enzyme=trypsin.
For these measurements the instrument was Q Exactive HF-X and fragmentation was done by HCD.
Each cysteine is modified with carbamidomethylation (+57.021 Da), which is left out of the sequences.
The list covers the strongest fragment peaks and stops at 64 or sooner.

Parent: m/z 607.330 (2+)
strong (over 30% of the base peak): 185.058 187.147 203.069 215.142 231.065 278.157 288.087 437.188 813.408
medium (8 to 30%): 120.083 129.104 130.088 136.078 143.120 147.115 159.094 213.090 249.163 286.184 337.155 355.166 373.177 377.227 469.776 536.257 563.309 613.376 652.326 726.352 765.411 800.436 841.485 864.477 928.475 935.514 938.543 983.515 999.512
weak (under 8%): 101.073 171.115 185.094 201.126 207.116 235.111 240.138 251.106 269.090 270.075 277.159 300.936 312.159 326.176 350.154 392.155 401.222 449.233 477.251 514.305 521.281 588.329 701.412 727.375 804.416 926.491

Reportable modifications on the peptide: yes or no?
Yes, it has oxidation on M8.

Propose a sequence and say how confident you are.
TLAYLMNM[Oxidation]LK
Assignment confidence: 95%
Next best: nothing close

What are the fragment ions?
  187.147 a2
  215.142 b2
  147.115 y1
  999.512 y8
  136.078 Y immonium
  935.514 y8-CH4SO
  286.184 b3
  765.411 y6
  652.326 y5
  928.475 y7
  129.104 y1-H2O
  130.088 y1-NH3
  864.477 y7-CH4SO
  521.281 y4
  701.412 y6-CH4SO
  588.329 y5-CH4SO
Likely interfering peptide: DDGISYWVMK (2+, m/z 607.29): b2 231.065, y2 278.157, b3 288.087, y3 377.227, y4 563.309, y6 813.408, y7 926.491, y8 983.515